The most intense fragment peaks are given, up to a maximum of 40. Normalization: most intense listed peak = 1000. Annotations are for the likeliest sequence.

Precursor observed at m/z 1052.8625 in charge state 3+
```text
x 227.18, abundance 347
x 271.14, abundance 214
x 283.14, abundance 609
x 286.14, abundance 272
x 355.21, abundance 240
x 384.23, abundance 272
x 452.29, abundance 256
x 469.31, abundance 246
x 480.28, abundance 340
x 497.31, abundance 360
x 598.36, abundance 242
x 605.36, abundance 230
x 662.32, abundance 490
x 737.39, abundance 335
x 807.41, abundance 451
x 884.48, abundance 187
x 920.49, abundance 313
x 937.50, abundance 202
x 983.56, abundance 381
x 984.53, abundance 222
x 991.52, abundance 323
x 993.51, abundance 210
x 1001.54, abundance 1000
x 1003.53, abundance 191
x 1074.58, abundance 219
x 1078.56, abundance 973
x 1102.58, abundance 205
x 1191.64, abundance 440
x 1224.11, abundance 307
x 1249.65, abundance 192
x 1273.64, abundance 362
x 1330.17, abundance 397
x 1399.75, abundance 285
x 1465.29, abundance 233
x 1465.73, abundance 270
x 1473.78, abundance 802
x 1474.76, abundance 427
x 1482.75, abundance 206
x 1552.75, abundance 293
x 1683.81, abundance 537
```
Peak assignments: no ion series assigned
Top hit: unidentified

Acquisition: Species of origin: Homo sapiens. Human fingertip amputations were treated with a silicone finger cap with a reservoir from which wound fluid was collected at regular intervals during regeneration. Wound fluid proteomes were profiled by gel-based LC-MS/MS to characterize four clinically defined regeneration phases (coagulation, hypergranulation, proliferation, epithelialization). Each wound fluid sample was separated on a gel and cut into several regions that were measured separately. Sample details: material: wound fluid; clinical group: fingertip amputation wound; treatment: silicone finger cap. The proteins underwent trypsin digestion. What were the spectra measured on? Q Exactive HF.